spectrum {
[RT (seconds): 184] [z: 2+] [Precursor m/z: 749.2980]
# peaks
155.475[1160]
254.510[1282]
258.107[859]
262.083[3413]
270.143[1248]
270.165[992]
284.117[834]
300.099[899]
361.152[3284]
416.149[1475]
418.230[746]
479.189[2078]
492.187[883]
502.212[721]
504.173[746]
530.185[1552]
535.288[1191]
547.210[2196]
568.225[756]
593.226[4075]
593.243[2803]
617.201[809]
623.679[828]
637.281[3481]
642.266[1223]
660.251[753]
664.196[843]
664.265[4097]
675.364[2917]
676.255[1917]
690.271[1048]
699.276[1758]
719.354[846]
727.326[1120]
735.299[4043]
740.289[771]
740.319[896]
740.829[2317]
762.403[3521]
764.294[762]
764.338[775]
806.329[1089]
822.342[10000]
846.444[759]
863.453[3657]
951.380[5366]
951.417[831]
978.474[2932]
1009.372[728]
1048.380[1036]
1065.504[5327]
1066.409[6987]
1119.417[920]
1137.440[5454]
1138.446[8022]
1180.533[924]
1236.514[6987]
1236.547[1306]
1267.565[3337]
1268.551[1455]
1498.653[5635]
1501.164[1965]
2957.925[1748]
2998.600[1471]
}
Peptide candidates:
#1 TC[+57.0215]VADESAANC[+57.0215]D[+57.0215]K, 70%
Measured neutral mass: 1496.581 Da
What each peak is:
m/z 262.083: b2
m/z 361.152: b3
m/z 479.189: y3
m/z 547.210: b5
m/z 593.243: y4
m/z 664.265: y5
m/z 676.255: b6
m/z 690.271: y12-NH3²⁺
m/z 735.299: y6
m/z 740.289: precursor-H2O²⁺
m/z 822.342: y7
m/z 951.380: y8
m/z 1048.380: y9-H2O
m/z 1066.409: y9
m/z 1119.417: y10-H2O
m/z 1137.440: y10
m/z 1236.514: y11

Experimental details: The sample comes from Mus musculus. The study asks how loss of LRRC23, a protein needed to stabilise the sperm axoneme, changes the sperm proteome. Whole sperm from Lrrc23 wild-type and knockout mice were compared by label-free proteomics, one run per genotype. Experimental condition: material: sperm; genotype: wild type; extract: urea lysate, trypsin digest. Digestion was done with trypsin. Mass spectrometer used: timsTOF Pro.